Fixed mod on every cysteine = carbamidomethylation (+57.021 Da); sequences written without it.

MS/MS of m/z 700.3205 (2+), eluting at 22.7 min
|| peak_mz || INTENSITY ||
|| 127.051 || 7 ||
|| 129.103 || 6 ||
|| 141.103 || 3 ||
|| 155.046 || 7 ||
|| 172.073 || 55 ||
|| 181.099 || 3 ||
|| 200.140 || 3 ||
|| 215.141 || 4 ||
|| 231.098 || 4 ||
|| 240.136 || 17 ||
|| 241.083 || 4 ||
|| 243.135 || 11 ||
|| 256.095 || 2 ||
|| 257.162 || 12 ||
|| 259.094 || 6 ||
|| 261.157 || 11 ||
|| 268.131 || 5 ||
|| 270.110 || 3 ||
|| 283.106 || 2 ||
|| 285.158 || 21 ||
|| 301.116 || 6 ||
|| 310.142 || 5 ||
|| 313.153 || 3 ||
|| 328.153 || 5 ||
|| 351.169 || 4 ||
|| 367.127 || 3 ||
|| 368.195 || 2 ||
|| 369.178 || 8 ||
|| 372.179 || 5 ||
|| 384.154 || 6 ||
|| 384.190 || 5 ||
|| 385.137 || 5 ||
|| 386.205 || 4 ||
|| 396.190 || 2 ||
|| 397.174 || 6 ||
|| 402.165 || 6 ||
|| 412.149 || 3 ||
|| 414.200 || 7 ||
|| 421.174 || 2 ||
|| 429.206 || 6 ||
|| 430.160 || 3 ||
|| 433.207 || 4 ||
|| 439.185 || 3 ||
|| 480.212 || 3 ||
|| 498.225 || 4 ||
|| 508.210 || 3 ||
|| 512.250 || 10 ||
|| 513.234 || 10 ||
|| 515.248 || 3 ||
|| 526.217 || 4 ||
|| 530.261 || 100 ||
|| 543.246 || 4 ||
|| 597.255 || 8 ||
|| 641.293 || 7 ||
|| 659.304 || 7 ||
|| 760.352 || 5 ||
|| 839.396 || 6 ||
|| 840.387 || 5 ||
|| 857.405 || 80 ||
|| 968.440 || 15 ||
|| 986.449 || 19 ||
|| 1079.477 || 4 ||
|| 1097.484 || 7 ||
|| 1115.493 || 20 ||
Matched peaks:
- y2, 261.157
- y4, 433.207
- y5, 530.261
- y6, 659.304
- y7, 760.352
- y8, 857.405
- y8 2+, 429.206
- y9, 986.449
- y10, 1115.493
- b2, 172.073
- b3, 285.158
- b4, 414.200
- b5, 543.246
- y1-H2O, 129.103
- y5-H2O, 512.250
- y5-NH3, 513.234
- y6-H2O, 641.293
- y8-H2O, 839.396
- y8-NH3, 840.387
- y9-H2O, 968.440
- y10-H2O, 1097.484
- b2-NH3, 155.046
- b3-NH3, 268.131
- b4-H2O, 396.190
- b4-NH3, 397.174
- b5-NH3, 526.217
- a3, 257.162
- a4, 386.205
- a5, 515.248
- int. IE-CO, 215.141
- int. TE, 231.098
- int. EE-H2O, 241.083
- int. IE, 243.135
- int. EE, 259.094
- int. PGD, 270.110
- int. EPT-H2O, 310.142
- int. EPT, 328.153
- int. IEE, 372.179
- int. PGDN, 384.154
- int. PTEPGD, 597.255
Putative IDs:
* GNIEEPTEPGDNK	firm
Modified residues: none | Chemical formula: C57H90N16O25 | Theoretical neutral mass: 1398.6263 Da | Mass error: +0.1 ppm | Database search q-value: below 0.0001 | Protein: Protein PRRC2C-like (LOC113493000, A0A7E5VE28) | Protein's organism: Trichoplusia ni | Precursor neutral mass: 1398.626 Da | Order not shown by the fragments: G1-N2, G10-D11, N12-K13

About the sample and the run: Sample organism: Trichoplusia ni. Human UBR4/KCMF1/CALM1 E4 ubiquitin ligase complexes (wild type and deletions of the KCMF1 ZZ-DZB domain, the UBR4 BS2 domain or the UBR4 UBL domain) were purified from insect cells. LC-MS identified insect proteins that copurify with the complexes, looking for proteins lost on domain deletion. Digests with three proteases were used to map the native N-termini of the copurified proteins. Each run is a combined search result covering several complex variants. Experimental condition: strain: High Five cells; material: purified recombinant human UBR4/KCMF1/CALM1 complex with copurified insect proteins; extract: HisTrap affinity and size-exclusion purification. Digestion of the proteins employed trypsin. Fragmentation: HCD; instrument: Orbitrap Exploris 480.